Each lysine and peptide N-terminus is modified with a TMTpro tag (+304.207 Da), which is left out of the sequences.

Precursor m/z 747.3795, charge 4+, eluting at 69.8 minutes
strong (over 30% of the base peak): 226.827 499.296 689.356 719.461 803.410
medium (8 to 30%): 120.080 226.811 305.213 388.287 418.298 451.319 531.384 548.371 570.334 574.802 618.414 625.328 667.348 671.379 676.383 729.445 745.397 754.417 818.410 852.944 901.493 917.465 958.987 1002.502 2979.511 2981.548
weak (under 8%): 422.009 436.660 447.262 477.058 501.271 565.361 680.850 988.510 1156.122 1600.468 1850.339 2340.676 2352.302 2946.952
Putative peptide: ADRQPEFTQIDVETSFM[Oxidation]TAPQVR, 99%
Formula: C123[13C]7H205N33[15N]2O43S; Theoretical neutral mass: 2985.4827 Da; Error: +2.1 ppm; Matched intensity: 49%; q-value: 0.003; Residues the ladder does not order: A1-E6, I10-D11, T14-F16, P20-R23
Marked peaks: 120.08 imm F; 305.21 cleaved tag; 499.30 y4; 501.27 b6 2+; 570.33 y5; 574.80 b7 2+; 625.33 b8 2+; 671.38 y6; 689.36 b9 2+; 754.42 y7-CH4SO; 803.41 b11 2+; 818.41 y7; 852.94 b12 2+; 917.47 b13 2+; 958.99 b14-H2O 2+; 1002.50 b15-H2O 2+

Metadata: Digested with trypsin. Spectrometer: Orbitrap Fusion Lumos.